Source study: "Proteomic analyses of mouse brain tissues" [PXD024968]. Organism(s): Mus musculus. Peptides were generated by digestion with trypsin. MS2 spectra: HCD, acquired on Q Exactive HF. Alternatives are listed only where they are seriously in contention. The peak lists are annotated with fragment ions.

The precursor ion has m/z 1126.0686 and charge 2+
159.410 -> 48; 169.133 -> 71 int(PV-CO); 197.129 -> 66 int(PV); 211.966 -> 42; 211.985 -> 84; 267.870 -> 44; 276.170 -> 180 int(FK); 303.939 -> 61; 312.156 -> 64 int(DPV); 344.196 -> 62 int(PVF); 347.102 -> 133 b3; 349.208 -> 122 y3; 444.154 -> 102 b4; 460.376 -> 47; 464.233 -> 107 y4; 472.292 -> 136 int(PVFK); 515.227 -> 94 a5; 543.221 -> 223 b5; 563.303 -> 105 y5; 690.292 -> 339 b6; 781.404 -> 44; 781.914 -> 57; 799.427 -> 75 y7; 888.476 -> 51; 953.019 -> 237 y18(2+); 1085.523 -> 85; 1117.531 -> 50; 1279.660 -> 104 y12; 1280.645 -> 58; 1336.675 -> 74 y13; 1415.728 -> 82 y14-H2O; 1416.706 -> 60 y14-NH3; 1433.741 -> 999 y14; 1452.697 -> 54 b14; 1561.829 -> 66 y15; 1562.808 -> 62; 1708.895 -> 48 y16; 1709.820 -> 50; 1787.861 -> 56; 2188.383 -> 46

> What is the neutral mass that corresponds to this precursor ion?
2250.123 Da, calculated as (m/z − 1.00728) × 2.

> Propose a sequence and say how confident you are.
AC(+57.02)DPVFKPGPPTNAHVVDTTK (probable, 90%)

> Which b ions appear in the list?
b3, b4, b5, b6 and b14.

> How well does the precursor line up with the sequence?
The error is +5.5 ppm, given a calculated m/z of 1126.0624.

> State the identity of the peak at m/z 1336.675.
The ion y13 gives the peak at m/z 1336.675; it corresponds to the last 13 residues (GPPTNAHVVDTTK), charge 1+.